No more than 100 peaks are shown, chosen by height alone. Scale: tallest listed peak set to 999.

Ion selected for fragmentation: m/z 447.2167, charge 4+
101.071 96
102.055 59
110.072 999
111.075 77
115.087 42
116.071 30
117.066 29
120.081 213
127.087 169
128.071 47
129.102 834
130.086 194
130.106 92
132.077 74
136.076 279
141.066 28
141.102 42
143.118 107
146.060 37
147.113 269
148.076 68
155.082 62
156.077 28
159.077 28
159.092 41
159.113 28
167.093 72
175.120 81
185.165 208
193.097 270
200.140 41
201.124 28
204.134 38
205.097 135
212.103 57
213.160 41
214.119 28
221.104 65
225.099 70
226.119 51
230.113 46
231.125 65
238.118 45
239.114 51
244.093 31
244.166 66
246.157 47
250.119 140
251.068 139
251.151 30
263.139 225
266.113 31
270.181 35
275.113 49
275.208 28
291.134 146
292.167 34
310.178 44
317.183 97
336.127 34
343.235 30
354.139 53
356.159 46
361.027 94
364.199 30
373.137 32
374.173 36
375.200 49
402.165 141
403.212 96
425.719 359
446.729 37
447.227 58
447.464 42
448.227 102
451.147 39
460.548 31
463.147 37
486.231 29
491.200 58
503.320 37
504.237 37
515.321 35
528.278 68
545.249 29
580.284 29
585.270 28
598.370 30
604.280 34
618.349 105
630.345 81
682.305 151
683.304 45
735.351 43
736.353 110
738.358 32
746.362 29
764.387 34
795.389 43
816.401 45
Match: HSEHIHTQAGSH(+57.02)YPK
Assignment confidence: leaning, 65%
Other candidates: nothing close
Neutral mass: 1784.838 Da
Fragment annotation: 101.071: imm(Q); 102.055: imm(E); 110.072: imm(H); 111.075: imm(H) iso1; 129.102: y1-H2O; 130.086: y1-NH3; 130.106: y1-H2O iso1; 136.076: imm(Y); 147.113: y1; 225.099: b2; 244.166: y2; 336.127: b3-H2O; 354.139: b3; 460.548: b12+++; 491.200: b4; 604.280: b5; 816.401: y7

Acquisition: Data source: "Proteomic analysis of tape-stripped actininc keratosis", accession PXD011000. Sample: Homo sapiens. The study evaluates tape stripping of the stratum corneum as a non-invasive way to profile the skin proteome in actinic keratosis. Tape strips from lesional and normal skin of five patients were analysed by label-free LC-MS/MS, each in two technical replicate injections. Sample conditions: material: skin stratum corneum (tape strip); clinical group: actinic keratosis lesion. The sample was digested using trypsin. Spectra were recorded on Q Exactive using HCD fragmentation.